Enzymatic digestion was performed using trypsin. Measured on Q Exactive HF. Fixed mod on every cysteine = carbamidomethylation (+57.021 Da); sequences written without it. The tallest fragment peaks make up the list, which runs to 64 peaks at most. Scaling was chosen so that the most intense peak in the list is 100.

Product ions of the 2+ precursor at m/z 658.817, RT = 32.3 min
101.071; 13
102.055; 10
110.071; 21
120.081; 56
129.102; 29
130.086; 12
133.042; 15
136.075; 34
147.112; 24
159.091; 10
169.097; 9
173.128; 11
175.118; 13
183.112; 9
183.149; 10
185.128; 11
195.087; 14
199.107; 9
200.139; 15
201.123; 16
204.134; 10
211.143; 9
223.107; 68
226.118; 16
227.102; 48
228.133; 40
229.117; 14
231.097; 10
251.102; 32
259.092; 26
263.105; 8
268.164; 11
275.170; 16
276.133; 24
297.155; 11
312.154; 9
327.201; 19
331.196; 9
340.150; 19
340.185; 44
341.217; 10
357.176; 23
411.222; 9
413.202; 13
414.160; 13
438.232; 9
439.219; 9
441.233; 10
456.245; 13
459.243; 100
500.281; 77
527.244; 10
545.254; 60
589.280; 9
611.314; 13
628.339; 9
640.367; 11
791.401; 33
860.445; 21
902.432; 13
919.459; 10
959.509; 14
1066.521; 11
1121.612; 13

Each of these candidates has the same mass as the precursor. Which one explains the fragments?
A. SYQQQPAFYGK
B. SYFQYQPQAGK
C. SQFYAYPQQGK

Candidate B. Matched ions (b and y): 4 for A, 9 for B and 3 for C.

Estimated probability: 0.99
Peak labels: 147.112 -> y1; 204.134 -> y2; 275.170 -> y3; 500.281 -> y5; 628.339 -> y6; 791.401 -> y7; 919.459 -> y8; 1066.521 -> y9; 251.102 -> b2; 129.102 -> y1-H2O; 130.086 -> y1-NH3; 611.314 -> y6-NH3; 902.432 -> y8-NH3; 223.107 -> a2; 297.155 -> internal PQA; 101.071 -> imm Q; 120.081 -> imm F; 136.075 -> imm Y